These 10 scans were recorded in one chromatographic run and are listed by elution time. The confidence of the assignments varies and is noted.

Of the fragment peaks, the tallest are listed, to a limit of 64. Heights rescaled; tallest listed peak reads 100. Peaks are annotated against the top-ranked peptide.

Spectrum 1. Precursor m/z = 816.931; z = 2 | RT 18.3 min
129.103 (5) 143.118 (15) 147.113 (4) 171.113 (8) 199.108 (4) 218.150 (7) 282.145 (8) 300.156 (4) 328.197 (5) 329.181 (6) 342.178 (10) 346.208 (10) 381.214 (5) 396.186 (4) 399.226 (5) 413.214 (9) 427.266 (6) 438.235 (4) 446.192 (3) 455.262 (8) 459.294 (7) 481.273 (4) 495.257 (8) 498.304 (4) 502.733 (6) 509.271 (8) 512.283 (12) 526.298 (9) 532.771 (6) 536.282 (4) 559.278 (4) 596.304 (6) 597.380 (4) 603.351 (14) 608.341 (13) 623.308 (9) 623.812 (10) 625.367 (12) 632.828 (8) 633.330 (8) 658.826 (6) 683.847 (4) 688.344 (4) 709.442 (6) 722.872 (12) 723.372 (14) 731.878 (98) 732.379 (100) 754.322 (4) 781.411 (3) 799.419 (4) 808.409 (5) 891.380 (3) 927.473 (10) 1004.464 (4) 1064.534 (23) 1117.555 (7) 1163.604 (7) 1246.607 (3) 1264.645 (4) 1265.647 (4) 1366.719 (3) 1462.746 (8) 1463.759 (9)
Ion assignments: 147.113 is y1, 218.150 is y2, 346.208 is y3, 459.294 is y4, 709.442 is y6, 399.226 is b4, 129.103 is y1-H2O, 328.197 is y3-H2O, 329.181 is y3-NH3, 1117.555 is y9-H2O, 559.278 is y9-H2O²⁺, 381.214 is b4-H2O, 808.409 is prec-NH3²⁺
Ranked matches:
1. VPTTVHC[+71.0371]DHLIQAK (fairly high)
Protein: Aconitate hydratase A (Celly_0466, F0R9H9)

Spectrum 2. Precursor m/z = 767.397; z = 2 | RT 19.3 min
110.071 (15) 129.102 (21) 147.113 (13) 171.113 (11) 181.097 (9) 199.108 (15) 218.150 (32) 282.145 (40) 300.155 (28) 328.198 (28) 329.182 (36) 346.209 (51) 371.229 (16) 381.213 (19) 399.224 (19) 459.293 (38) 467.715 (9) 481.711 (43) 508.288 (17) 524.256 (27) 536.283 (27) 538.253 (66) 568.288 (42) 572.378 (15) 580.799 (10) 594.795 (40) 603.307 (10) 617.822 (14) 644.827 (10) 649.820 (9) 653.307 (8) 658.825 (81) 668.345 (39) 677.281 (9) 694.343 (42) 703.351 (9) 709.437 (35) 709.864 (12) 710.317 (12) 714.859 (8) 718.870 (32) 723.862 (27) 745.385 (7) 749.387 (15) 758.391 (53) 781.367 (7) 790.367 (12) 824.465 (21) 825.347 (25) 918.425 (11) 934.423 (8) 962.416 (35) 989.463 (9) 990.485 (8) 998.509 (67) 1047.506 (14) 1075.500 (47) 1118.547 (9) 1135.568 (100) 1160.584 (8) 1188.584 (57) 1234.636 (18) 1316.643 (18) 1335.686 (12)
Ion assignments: 147.113 is y1, 218.150 is y2, 346.209 is y3, 459.293 is y4, 572.378 is y5, 709.437 is y6, 824.465 is y7, 998.509 is y8, 1135.568 is y9, 568.288 is y9²⁺, 1234.636 is y10, 617.822 is y10²⁺, 1335.686 is y11, 668.345 is y11²⁺, 718.870 is y12²⁺, 199.108 is b2, 300.155 is b3, 399.224 is b4, 536.283 is b5, 962.416 is b8, 481.711 is b8²⁺, 1075.500 is b9, 538.253 is b9²⁺, 1188.584 is b10, 594.795 is b10²⁺, 1316.643 is b11, 658.825 is b11²⁺, 694.343 is b12²⁺, 129.102 is y1-H2O, 328.198 is y3-H2O, 329.182 is y3-NH3, 1118.547 is y9-NH3, 709.864 is y12-H2O²⁺, 181.097 is b2-H2O, 282.145 is b3-H2O, 381.213 is b4-H2O, 649.820 is b11-H2O²⁺, 171.113 is a2, 371.229 is a4, 508.288 is a5, 934.423 is a8, 1047.506 is a9, 1160.584 is a10, 758.391 is prec-H2O²⁺, 110.071 is immonium H
Ranked matches:
1. PTTVHC[+71.0371]DHLIQAK (fairly high)
Protein: Aconitate hydratase A (Celly_0466, F0R9H9)

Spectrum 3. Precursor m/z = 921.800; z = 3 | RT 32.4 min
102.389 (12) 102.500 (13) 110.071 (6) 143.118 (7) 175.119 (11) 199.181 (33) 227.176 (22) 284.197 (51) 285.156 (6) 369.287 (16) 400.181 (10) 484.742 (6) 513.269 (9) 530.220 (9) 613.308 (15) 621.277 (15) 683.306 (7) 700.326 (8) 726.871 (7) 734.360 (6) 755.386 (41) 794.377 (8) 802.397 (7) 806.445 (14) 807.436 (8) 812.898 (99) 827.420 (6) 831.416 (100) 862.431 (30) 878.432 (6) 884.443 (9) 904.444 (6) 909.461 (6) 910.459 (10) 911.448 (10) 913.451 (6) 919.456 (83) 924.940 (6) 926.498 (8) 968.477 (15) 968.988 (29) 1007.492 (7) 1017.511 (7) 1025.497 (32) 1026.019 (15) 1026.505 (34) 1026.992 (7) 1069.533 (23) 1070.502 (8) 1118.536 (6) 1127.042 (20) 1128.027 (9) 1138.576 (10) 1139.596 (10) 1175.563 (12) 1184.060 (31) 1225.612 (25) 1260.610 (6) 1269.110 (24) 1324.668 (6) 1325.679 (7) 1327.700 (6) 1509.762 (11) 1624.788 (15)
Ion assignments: 175.119 is y1, 621.277 is y6, 734.360 is y7, 831.416 is y8, 968.477 is y9, 484.742 is y9²⁺, 1025.497 is y10, 1138.576 is y11, 1225.612 is y12, 613.308 is y12²⁺, 1324.668 is y13, 726.871 is y15²⁺, 1509.762 is y16, 755.386 is y16²⁺, 1624.788 is y17, 812.898 is y17²⁺, 862.431 is y18²⁺, 919.456 is y19²⁺, 968.988 is y20²⁺, 1026.019 is y21²⁺, 1069.533 is y22²⁺, 1127.042 is y23²⁺, 1184.060 is y24²⁺, 1269.110 is y26²⁺, 227.176 is b2, 284.197 is b3, 827.420 is b8, 926.498 is b9, 1139.596 is b11, 1007.492 is y10-H2O, 910.459 is y19-H2O²⁺, 1017.511 is y21-NH3²⁺, 1118.536 is y23-NH3²⁺, 1175.563 is y24-NH3²⁺, 1260.610 is y26-NH3²⁺, 909.461 is b9-NH3, 199.181 is a2, 285.156 is int(GLN), 400.181 is int(GLND), 110.071 is immonium H, 1026.505 is y10 iso1, 1325.679 is y13 iso1
Ranked matches:
1. ILGLNDSNVNVN[+0.9840]GGAVSLGHPLGC[+71.0371]SGAR (fairly high)
Protein: acetyl-CoA C-acetyltransferase (Celly_2417, F0RHG8)

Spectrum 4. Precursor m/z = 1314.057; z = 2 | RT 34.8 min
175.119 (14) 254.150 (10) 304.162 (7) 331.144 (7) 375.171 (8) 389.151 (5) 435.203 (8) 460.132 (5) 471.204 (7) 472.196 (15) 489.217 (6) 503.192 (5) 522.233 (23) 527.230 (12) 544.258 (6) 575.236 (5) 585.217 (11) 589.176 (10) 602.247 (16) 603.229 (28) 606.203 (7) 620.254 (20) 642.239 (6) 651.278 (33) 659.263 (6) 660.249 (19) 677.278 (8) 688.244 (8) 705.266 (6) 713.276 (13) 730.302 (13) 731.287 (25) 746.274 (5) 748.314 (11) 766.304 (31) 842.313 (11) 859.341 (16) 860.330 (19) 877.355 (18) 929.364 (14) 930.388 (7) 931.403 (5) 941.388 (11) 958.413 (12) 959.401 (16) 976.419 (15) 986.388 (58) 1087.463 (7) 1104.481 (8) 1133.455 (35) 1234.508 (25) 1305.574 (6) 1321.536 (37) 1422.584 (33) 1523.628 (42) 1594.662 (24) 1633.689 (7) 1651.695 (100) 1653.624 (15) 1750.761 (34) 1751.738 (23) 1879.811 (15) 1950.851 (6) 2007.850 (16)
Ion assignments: 175.119 is y1, 304.162 is y2, 435.203 is y3, 522.233 is y4, 651.278 is y5, 766.304 is y6, 929.364 is y7, 986.388 is y8, 1133.455 is y9, 1234.508 is y10, 1321.536 is y11, 1422.584 is y12, 1523.628 is y13, 1594.662 is y14, 1651.695 is y15, 1750.761 is y16, 1879.811 is y17, 1950.851 is y18, 2007.850 is y19, 375.171 is b4, 489.217 is b5, 620.254 is b6, 677.278 is b7, 748.314 is b8, 877.355 is b9, 976.419 is b10, 1104.481 is b12, 1633.689 is y15-H2O, 931.403 is y17-H2O²⁺, 254.150 is b3-H2O, 471.204 is b5-H2O, 602.247 is b6-H2O, 603.229 is b6-NH3, 659.263 is b7-H2O, 660.249 is b7-NH3, 730.302 is b8-H2O, 731.287 is b8-NH3, 859.341 is b9-H2O, 860.330 is b9-NH3, 958.413 is b10-H2O, 959.401 is b10-NH3, 1087.463 is b12-NH3, 331.144 is int(ICN), 389.151 is int(MGAE)
Ranked matches:
1. GTICNMGAEVGATTSTFGYDESMER (fairly high)
Protein: Aconitate hydratase A (Celly_0466, F0R9H9)

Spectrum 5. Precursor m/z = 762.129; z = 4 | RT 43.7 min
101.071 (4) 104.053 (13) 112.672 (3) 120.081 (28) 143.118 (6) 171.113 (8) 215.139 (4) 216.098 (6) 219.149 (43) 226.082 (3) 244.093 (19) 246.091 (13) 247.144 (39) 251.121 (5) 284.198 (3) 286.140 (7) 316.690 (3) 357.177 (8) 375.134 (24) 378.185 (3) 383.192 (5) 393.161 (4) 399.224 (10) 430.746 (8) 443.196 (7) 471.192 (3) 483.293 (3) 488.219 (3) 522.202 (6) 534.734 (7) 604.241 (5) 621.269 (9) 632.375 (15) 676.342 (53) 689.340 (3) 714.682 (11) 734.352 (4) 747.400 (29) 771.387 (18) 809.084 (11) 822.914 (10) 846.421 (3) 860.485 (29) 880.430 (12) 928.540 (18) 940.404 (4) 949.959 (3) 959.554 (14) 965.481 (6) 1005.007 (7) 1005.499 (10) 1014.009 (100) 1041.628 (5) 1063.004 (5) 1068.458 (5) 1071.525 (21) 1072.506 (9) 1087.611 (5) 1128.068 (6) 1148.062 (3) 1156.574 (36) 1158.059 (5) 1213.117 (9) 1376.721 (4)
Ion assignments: 632.375 is y5, 316.690 is y5²⁺, 747.400 is y6, 860.485 is y7, 430.746 is y7²⁺, 959.554 is y8, 1087.611 is y9, 1376.721 is y12, 822.914 is y14²⁺, 880.430 is y15²⁺, 965.481 is y17²⁺, 1014.009 is y18²⁺, 676.342 is y18³⁺, 1071.525 is y19²⁺, 714.682 is y19³⁺, 1128.068 is y20²⁺, 1156.574 is y21²⁺, 771.387 is y21³⁺, 1213.117 is y22²⁺, 809.084 is y22³⁺, 247.144 is b2, 378.185 is b3, 621.269 is b5, 734.352 is b6, 1005.007 is y18-H2O²⁺, 1005.499 is y18-NH3²⁺, 1063.004 is y19-NH3²⁺, 1148.062 is y21-NH3²⁺, 604.241 is b5-NH3, 219.149 is a2, 143.118 is int(IG-CO), 171.113 is int(IG), 216.098 is int(NE-CO), 226.082 is int(NE-H2O), 244.093 is int(NE), 246.091 is int(MN), 284.198 is int(IGL), 286.140 is int(GLD), 357.177 is int(NEI), 375.134 is int(MNE), 383.192 is int(GLDP), 393.161 is int(FMN), 399.224 is int(IGLD), 488.219 is int(MNEI), 522.202 is int(FMNE), 101.071 is immonium Q, 104.053 is immonium M, 120.081 is immonium F
Ranked matches:
1. VFMNEIGLDPGIDHMSAMQVIDSIREK (high)
Theoretical neutral mass: 3044.4769 Da; Bonds covered: 16 of 26; Protein: Saccharopine dehydrogenase (NADP(+), L-lysine-forming) (Celly_0913, F0RDJ7); Specificity: one end was not made by the enzyme

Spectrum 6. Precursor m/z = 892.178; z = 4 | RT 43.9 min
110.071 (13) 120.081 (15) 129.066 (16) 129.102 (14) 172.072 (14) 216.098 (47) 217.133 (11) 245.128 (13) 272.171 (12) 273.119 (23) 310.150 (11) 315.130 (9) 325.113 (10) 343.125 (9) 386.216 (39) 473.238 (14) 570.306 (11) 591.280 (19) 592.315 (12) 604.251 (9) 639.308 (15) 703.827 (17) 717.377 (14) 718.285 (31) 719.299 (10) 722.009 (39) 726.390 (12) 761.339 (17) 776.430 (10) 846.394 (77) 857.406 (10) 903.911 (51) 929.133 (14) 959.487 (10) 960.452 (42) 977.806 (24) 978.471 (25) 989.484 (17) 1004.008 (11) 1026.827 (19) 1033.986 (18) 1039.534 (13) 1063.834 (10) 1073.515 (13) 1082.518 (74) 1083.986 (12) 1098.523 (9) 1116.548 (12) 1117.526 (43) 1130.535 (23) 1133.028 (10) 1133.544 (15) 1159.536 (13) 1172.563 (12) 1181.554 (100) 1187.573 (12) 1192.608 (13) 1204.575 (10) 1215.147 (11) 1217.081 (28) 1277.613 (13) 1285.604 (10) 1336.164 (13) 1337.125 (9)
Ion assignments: 272.171 is y2, 386.216 is y3, 604.251 is y5, 718.285 is y6, 846.394 is y7, 959.487 is y8, 1073.515 is y9, 1130.535 is y10, 1277.613 is y11, 639.308 is y11²⁺, 703.827 is y12²⁺, 761.339 is y13²⁺, 903.911 is y16²⁺, 960.452 is y17²⁺, 1033.986 is y18²⁺, 1082.518 is y19²⁺, 722.009 is y19³⁺, 1133.028 is y20²⁺, 1181.554 is y21²⁺, 1217.081 is y22²⁺, 1285.604 is y23²⁺, 857.406 is y23³⁺, 977.806 is y26³⁺, 1026.827 is y27³⁺, 1098.523 is y29³⁺, 1117.526 is y30³⁺, 216.098 is b2, 273.119 is b3, 1133.544 is b10, 1204.575 is b11, 1172.563 is y21-H2O²⁺, 343.125 is b4-NH3, 978.471 is b9-H2O, 245.128 is a3, 172.072 is int(NG), 310.150 is int(THA), 473.238 is int(PFLD), 110.071 is immonium H, 120.081 is immonium F
Ranked matches:
1. TNGSQFFITHAPTPFLDGLDEFGNLKNCDNPR (fairly high)
Protein: peptidylprolyl isomerase (Celly_0268, F0RH65)

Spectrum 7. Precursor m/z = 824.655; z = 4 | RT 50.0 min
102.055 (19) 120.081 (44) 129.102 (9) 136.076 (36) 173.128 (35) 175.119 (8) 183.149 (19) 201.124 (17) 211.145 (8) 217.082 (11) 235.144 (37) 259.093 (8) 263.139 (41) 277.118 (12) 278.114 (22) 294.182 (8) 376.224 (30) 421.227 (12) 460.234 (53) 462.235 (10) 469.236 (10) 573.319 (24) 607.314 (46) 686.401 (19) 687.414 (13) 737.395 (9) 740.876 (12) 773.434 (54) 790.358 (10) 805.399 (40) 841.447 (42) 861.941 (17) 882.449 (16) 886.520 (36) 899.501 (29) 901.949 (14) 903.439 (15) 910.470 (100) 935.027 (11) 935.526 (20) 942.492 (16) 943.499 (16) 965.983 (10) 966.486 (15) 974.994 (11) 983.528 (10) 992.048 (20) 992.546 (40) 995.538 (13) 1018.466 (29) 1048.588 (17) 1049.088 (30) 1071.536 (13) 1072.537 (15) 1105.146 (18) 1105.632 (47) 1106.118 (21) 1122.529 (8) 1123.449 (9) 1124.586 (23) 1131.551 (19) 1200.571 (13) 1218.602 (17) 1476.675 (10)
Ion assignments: 175.119 is y1, 882.449 is y7, 995.538 is y8, 1124.586 is y9, 740.876 is y12²⁺, 805.399 is y13²⁺, 861.941 is y14²⁺, 910.470 is y15²⁺, 607.314 is y15³⁺, 974.994 is y16²⁺, 201.124 is b2, 790.358 is b7, 903.439 is b8, 1018.466 is b9, 1131.551 is b10, 1218.602 is b11, 1476.675 is b13, 901.949 is y15-NH3²⁺, 965.983 is y16-H2O²⁺, 966.486 is y16-NH3²⁺, 1200.571 is b11-H2O, 173.128 is a2, 183.149 is int(PI-CO), 211.145 is int(PI), 217.082 is int(SE), 259.093 is int(EE), 102.055 is immonium E, 120.081 is immonium F, 136.076 is immonium Y
Ranked matches:
1. SLFSSHMIDLSEEPIEENIEICKEYLAR (fairly high)
Protein: Fructose-bisphosphate aldolase (Celly_0650, F0RB83)

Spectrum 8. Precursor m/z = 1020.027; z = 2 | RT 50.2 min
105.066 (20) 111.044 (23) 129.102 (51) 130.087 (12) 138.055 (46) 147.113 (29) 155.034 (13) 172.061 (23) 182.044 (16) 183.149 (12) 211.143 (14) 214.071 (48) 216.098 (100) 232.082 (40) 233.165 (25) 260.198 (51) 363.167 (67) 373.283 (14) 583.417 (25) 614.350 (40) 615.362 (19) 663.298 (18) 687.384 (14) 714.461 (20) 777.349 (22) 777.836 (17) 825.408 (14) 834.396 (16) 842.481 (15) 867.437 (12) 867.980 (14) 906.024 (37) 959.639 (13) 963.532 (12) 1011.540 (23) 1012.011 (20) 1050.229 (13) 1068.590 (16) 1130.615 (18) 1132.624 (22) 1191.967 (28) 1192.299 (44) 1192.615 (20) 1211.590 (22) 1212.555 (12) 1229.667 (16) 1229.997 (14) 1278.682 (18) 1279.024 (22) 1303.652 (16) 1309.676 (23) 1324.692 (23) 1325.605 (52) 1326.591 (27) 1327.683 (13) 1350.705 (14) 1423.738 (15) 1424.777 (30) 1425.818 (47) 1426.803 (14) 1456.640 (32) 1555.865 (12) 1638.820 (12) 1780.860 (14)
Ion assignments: 147.113 is y1, 260.198 is y2, 373.283 is y3, 583.417 is y5, 714.461 is y6, 1211.590 is y10, 1324.692 is y11, 1423.738 is y12, 1325.605 is b12, 1456.640 is b13, 129.102 is y1-H2O, 130.087 is y1-NH3
Ranked matches:
1. LSGMNLVINDMDMPLIIK plus a sodium ion in place of a proton (+21.982 Da), site not determined (low)

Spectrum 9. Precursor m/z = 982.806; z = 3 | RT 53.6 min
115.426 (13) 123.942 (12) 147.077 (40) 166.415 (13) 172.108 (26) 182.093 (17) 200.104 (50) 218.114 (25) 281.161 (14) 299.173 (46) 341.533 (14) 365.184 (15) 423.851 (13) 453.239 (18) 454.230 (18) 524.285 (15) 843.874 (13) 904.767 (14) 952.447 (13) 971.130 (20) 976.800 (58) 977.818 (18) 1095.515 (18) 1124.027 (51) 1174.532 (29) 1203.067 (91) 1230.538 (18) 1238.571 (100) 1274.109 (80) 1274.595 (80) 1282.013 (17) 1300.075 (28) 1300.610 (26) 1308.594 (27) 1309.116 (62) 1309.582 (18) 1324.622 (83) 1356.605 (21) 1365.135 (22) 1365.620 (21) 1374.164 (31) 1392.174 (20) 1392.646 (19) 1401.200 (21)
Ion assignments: 147.077 is y1, 218.114 is y2, 1095.515 is y19²⁺, 1124.027 is y20²⁺, 1174.532 is y21²⁺, 1203.067 is y22²⁺, 1238.571 is y23²⁺, 1274.109 is y24²⁺, 1324.622 is y25²⁺, 1374.164 is y26²⁺, 200.104 is b2, 299.173 is b3, 1308.594 is b25²⁺, 1365.135 is b26²⁺, 1365.620 is y26-NH3²⁺, 182.093 is b2-H2O, 281.161 is b3-H2O, 453.239 is b5-H2O, 454.230 is b5-NH3, 524.285 is b6-H2O, 1300.610 is b14-NH3, 1300.075 is b25-NH3²⁺, 1392.174 is b27-NH3²⁺, 172.108 is a2, 976.800 is prec-H2O³⁺
Ranked matches:
1. QAVTAAGTGC[Propionamide]MAALDAERYLASLEEIAQ, carrying a sodium ion in place of a proton (+21.982 Da) at an undetermined site (low)

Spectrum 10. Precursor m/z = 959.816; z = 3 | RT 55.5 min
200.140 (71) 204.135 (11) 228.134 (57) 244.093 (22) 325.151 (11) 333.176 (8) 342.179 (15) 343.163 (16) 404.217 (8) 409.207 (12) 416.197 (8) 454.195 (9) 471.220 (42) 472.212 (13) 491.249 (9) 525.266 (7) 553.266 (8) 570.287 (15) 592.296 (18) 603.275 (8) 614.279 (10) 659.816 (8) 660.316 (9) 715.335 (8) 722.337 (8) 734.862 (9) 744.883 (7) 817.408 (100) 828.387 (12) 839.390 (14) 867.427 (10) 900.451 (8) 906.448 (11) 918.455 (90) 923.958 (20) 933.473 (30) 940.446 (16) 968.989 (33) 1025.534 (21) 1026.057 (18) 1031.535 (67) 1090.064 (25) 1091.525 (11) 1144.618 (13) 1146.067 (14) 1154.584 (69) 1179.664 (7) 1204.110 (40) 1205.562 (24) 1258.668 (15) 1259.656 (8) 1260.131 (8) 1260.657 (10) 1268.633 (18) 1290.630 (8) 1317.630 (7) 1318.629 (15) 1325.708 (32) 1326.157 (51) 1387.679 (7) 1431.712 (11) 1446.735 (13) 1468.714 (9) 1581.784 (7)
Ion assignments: no ion series assigned
Ranked matches: none found

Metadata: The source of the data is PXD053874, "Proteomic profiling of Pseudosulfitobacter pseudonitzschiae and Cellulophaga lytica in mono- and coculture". Species in the dataset: Cellulophaga lytica and Pseudosulfitobacter pseudonitzschiae. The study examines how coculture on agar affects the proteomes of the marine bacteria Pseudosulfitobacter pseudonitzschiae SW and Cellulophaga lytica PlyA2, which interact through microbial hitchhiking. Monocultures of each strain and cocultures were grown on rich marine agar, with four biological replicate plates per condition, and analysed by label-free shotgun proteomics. Experimental condition: material: cells from agar colonies; medium: RMAR agar (1.2% agar). Enzyme used for proteolysis: trypsin. Setup: Orbitrap Exploris 480, HCD.